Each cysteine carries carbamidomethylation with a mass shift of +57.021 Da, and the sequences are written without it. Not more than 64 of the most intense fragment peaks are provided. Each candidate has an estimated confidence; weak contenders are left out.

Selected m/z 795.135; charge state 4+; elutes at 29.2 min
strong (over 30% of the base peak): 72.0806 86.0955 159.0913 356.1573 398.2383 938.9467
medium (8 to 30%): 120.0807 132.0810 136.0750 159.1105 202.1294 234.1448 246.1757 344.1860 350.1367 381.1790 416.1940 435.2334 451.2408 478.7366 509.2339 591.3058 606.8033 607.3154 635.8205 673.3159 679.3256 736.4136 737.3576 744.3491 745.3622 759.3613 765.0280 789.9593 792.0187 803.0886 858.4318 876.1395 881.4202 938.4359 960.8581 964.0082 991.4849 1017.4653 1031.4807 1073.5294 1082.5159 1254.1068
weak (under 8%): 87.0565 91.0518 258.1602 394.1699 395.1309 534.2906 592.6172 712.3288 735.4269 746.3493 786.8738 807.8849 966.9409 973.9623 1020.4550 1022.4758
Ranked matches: {"KLHEGGLSNFEGYSLENWVCLAYFESK": "highly likely"}
PTMs: only the fixed ones | Molecular formula: C145H209N35O44S | Explained intensity: 41% | Backbone bonds with an ion: 9 of 26 | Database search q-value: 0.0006 | Protein match: Lysozyme A (LYZL4, F6ZMI7) | Organism: Equus caballus | Neutral mass: 3176.511 Da
Peak labels: 72.0806 -> imm V; 86.0955 -> imm L/I; 120.0807 -> imm F; 136.0750 -> imm Y; 159.0913 -> imm W; 234.1448 -> y2; 509.2339 -> y8 2+; 606.8033 -> b11 2+; 673.3159 -> y5; 735.4269 -> b7; 744.3491 -> y6; 807.8849 -> b15-H2O 2+; 881.4202 -> b16 2+; 938.4359 -> b17 2+; 1017.4653 -> y8; 1022.4758 -> b18-H2O 2+; 1031.4807 -> b18 2+

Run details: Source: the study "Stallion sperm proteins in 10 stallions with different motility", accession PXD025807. Organism: Equus caballus. Sample details: material: spermatozoa; method: reversed-phase UHPLC, positive ESI, Q-TOF, auto MS/MS, label-free. The proteins had been digested by trypsin. The peptide ions were fragmented by CID.